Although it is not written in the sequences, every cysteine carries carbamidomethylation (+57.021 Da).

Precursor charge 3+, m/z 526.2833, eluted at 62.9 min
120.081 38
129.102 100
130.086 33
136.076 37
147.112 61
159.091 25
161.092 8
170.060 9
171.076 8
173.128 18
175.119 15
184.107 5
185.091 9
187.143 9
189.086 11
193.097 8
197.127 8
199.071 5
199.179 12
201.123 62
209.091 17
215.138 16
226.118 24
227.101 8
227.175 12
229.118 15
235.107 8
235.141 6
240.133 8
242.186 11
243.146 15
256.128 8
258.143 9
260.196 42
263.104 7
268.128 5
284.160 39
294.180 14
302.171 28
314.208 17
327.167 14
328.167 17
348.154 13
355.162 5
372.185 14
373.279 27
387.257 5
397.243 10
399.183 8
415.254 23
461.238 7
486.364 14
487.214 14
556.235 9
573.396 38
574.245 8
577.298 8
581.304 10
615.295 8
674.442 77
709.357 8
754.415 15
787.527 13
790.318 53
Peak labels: y1+ at 147.112, y2+ at 260.196, y3+ at 373.279, y3++ at 187.143, y4+ at 486.364, y5+ at 573.396, y6+ at 674.442, y7+ at 787.527, b2+ at 243.146, b3+ at 372.185, b4+ at 487.214, b5+ at 574.245, b7+ at 790.318, y1-H2O+ at 129.102, y1-NH3+ at 130.086, y2-H2O+ at 242.186, b2-NH3+ at 226.118, b3-NH3+ at 355.162, b4-H2O++ at 235.107, b5-H2O+ at 556.235, ITS-H2O internal at 284.160, ITS internal at 302.171, SIL internal at 314.208, ITSI internal at 415.254
Sequence: NKEDSTDITSILLK
Confidence: almost certain, 99%
Mods: none
Mass error: -4.7 ppm
Intensity explained: 57%
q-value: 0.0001
From protein: E3 ubiquitin-protein ligase HACE1 (Hace1, Q3U0D9)
Location: 381-394
Species: Mus musculus
Observed mass: 1575.828 Da

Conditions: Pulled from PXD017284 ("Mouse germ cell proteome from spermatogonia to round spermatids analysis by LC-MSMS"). organism=Mus musculus. Recorded for this sample: material: male germ cells; fraction: fraction 2. Digestion of the proteins employed trypsin. The fragmentation method was HCD, and the measurements were made on Q Exactive HF.